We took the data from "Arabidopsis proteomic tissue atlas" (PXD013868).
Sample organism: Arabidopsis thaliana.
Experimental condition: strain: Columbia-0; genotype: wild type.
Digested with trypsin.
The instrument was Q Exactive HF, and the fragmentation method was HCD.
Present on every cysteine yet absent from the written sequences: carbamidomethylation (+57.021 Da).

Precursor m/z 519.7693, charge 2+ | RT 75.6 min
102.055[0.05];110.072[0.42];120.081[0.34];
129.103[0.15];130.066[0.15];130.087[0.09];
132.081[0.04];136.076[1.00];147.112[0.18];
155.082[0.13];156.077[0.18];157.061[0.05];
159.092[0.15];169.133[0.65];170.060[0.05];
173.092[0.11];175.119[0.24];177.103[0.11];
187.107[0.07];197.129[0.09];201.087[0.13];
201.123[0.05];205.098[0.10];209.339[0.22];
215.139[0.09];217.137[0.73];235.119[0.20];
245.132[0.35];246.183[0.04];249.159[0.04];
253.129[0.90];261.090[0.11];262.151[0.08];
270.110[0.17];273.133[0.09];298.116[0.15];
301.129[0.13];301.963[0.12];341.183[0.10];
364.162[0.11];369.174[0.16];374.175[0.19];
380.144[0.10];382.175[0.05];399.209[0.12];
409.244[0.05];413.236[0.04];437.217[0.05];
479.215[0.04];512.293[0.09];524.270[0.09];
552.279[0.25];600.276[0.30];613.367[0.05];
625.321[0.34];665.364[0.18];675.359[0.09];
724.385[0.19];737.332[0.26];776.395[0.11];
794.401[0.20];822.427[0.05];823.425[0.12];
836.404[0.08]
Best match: LMELGLEPH, 0.99
Monoisotopic mass: 1037.5216 Da | Bonds covered: 6 of 8
Explained peaks:
| m/z | ion |
|---|---|
| 253.129 | y2 |
| 217.137 | a2 |
| 110.072 | H immonium |
| 245.132 | b2 |
| 552.279 | y5 |
| 235.119 | y2-18 |
| 794.401 | y7 |
| 374.175 | b3 |
| 665.364 | y6 |
| 156.077 | y1 |
| 776.395 | y7-18 |
| 364.162 | y3-18 |
| 382.175 | y3 |
| 102.055 | E immonium |